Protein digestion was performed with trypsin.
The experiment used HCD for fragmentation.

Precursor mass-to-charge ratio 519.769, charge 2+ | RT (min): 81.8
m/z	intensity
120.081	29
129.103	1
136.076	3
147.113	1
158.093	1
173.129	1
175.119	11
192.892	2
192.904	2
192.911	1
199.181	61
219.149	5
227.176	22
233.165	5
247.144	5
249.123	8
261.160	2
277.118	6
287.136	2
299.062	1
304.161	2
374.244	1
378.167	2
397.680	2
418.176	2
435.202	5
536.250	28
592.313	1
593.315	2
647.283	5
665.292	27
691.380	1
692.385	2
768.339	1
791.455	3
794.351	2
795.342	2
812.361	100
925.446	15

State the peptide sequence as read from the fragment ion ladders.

The precursor's neutral mass is 1037.523 Da, given m/z 519.769 and charge 2+.

Start at 19.018 (water plus a proton) and follow the y series from the C-terminus:
y1 175.119: +156.101 = R
y2 304.161: +129.042 = E
y3 435.202: +131.041 = M
y4 536.250: +101.048 = T
y5 665.292: +129.042 = E
y6 812.361: +147.069 = F
y7 925.446: +113.085 = L/I
Intact peptide (MH+) less the final y ion: 113.08 = L/I

b series read N-terminus first; origin at a proton (1.007):
b2 227.176: +226.169 = a mass that would fit L/I + L/I
b3 374.244: +147.068 = F

Answer: the peptide is LLFETMER, with calculated mass 1037.522 Da. The ladders do not distinguish L from I.

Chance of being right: 99%
Peak annotations: 120.081 is imm F | 158.093 is y1-NH3 | 175.119 is y1 | 199.181 is a2 | 227.176 is b2 | 233.165 is LF-CO internal | 249.123 is FE-CO internal | 261.160 is LF internal | 277.118 is FE internal | 287.136 is y2-NH3 | 304.161 is y2 | 374.244 is b3 | 378.167 is FET internal | 397.680 is y6-H2O²⁺ | 418.176 is y3-NH3 | 435.202 is y3 | 536.250 is y4 | 647.283 is y5-H2O | 665.292 is y5 | 794.351 is y6-H2O | 795.342 is y6-NH3 | 812.361 is y6 | 925.446 is y7